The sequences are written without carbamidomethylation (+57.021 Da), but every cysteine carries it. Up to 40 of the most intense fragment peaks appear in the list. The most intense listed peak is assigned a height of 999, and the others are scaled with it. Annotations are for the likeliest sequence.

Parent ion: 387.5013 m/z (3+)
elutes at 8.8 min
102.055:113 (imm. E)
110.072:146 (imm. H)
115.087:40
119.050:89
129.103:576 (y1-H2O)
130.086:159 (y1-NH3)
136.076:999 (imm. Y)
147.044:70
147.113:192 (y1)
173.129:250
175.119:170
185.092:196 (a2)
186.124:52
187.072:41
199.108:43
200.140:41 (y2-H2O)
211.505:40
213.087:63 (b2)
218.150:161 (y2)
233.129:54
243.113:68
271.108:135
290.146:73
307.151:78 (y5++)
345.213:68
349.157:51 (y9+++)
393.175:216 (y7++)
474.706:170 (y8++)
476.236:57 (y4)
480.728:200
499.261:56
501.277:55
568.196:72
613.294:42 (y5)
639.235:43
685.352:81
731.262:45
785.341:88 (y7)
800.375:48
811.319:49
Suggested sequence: DPYGDHEEAK
Assignment confidence: confident
Formula: C49H69N13O20 | Mass error: +3.3 ppm | Explained intensity: 65% | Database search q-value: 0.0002 | Source protein: Catenin alpha-2-like (LOC116299831, A0A6P8IB19)

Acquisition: This sample is of Actinia fragacea origin. Sample conditions: extract: SDT buffer protein extract, trypsin digest. The proteins had been digested by trypsin. Instrument and fragmentation method: Q Exactive HF, HCD.